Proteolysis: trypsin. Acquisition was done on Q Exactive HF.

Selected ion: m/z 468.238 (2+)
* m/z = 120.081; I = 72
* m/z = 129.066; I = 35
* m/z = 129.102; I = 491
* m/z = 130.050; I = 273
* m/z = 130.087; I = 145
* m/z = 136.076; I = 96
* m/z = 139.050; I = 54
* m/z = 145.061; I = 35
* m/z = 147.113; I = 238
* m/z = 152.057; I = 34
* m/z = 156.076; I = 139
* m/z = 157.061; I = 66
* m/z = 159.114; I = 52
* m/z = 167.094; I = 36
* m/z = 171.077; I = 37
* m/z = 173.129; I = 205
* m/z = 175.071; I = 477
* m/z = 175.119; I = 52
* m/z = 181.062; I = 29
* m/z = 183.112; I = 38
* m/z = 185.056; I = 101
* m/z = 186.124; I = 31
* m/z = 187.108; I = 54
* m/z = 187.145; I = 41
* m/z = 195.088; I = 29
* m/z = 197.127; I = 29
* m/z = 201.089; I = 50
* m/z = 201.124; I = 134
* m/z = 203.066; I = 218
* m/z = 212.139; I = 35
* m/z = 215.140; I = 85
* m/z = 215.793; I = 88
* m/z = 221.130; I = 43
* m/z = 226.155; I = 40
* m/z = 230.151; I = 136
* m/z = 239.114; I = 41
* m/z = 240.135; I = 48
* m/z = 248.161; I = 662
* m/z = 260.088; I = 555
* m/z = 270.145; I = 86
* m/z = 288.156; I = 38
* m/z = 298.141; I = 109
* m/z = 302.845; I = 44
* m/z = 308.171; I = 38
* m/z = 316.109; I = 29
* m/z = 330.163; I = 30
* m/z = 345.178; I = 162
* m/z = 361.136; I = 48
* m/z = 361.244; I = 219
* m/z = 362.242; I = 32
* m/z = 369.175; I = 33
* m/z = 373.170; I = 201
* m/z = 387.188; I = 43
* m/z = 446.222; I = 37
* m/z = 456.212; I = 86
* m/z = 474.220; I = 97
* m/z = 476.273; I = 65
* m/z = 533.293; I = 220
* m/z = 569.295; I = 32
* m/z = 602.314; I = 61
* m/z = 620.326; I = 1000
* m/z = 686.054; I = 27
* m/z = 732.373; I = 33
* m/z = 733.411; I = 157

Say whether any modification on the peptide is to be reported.
The answer is no.

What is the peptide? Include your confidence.
- DSISGDITK (0.99)

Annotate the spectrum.
620.326 y_6 | 248.161 y_2 | 260.088 int. SGD | 129.102 y_1-H2O | 175.071 a_2 | 147.113 y_1 | 533.293 y_5 | 361.244 y_3 | 203.066 b_2 | 173.129 int. SI-CO | 373.170 int. ISGD | 345.178 int. SISG | 733.411 y_7 | 130.087 y_1-NH3 | 230.151 y_2-H2O | 201.124 int. SI | 298.141 b_3-H2O | 185.056 b_2-H2O | 215.140 int. IT | 476.273 y_4 | 602.314 y_6-H2O | 387.188 int. GDIT | 187.145 int. IT-CO | 183.112 int. SI-H2O | 288.156 a_3 | 145.061 int. SG | 330.163 int. DIT | 197.127 int. IT-H2O

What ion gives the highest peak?
The ion observed at m/z 620.326 is y_6. It represents the last 6 residues (SGDITK), charge 1+.